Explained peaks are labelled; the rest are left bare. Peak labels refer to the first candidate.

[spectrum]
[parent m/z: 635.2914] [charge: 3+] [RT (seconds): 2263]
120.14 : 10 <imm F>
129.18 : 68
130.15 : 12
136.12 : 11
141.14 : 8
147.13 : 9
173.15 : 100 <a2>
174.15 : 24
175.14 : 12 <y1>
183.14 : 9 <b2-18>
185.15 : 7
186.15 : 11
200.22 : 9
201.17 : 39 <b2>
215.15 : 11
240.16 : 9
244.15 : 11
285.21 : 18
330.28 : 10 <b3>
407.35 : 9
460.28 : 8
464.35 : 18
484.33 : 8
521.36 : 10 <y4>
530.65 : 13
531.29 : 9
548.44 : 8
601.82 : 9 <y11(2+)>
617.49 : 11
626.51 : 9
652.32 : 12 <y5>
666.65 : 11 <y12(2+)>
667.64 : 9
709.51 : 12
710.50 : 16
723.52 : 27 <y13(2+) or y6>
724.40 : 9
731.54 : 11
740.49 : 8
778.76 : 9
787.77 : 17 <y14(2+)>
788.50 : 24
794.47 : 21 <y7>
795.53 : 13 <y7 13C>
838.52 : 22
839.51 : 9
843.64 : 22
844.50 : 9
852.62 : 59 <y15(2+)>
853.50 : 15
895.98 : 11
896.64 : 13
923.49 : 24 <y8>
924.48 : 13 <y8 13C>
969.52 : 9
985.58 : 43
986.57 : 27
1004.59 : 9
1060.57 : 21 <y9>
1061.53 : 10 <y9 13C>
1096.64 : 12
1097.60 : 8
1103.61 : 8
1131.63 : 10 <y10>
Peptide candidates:
  SLEENEAAHEAAMAQFR (prob. 99%)
Formula: C79H122N24O29S; Matched intensity: 42%; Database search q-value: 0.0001; Protein: Uncharacterized protein (A0A913XA20); Taxon: Exaiptasia diaphana

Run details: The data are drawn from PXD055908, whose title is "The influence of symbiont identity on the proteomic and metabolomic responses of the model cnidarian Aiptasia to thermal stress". Taxonomy: Exaiptasia diaphana. Sample conditions: material: host tissue fraction (symbionts removed). The protease here was trypsin. The instrument in this experiment was Orbitrap Fusion Lumos; ions were fragmented by HCD. Low-resolution MS/MS; allow 0.5 m/z on fragment masses.